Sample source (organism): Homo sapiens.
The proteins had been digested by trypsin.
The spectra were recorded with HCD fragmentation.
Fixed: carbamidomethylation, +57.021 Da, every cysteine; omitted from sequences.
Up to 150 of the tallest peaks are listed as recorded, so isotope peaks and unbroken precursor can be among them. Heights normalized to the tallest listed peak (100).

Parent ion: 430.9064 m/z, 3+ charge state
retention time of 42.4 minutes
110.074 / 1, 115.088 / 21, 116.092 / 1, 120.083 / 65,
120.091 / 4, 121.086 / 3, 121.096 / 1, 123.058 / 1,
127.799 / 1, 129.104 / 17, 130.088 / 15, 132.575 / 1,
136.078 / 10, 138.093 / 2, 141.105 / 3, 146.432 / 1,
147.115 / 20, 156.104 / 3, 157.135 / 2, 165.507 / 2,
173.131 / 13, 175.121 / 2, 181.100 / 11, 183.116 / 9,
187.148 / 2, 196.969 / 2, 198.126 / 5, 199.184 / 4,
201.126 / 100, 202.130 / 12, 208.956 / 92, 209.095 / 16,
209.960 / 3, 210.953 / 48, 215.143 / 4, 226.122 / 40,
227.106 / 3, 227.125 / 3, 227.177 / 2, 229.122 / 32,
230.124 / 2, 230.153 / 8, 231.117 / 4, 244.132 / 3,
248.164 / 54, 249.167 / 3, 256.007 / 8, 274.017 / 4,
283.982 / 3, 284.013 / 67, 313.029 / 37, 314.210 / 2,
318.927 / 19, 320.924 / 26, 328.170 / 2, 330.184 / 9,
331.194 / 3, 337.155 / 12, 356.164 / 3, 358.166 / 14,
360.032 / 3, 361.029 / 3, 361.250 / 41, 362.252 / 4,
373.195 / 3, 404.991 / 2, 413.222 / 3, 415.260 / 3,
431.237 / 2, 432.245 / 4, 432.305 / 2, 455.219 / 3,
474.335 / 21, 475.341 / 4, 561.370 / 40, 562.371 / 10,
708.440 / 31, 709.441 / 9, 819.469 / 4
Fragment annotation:
ion	m/z
y1 +K	147.12
y2 +T	248.16
y3 +I	361.25
y4 +I	474.34
y5 +S	561.37
y6 +F	708.44
b2 +DL	229.12
b3 +E	358.17
b4 +P	455.22
y1-H2O	129.10
y1-NH3	130.09
y2-H2O	230.15
y7-NH3	819.47
a2	201.13
int. IT-CO	187.15
int. PQ-CO	198.13
int. II-CO	199.18
int. EP-H2O	209.10
int. IT	215.14
int. PQ	226.12
int. EP	227.11
int. II	227.18
int. SII	314.21
int. PQF	373.20
int. SIIT	415.26
Imm-F	120.08
Imm-F M+1	121.09
a2 M+1	202.13
int. PQ M+1	227.13
b2 M+1	230.12
y2 M+1	249.17
y3 M+1	362.25
y4 M+1	475.34
y5 M+1	562.37
y6 M+1	709.44
Peptide: DLEPQFSIITK 99%
Formula: C59H95N13O19; Monoisotopic mass: 1289.6867 Da; Error: +8.2 ppm; Intensity explained: 57%; Bond coverage: 9 of 10; Protein match: P2X purinoceptor 6 (P2RX6, O15547); Protein's organism: Homo sapiens; Measured neutral mass: 1289.697 Da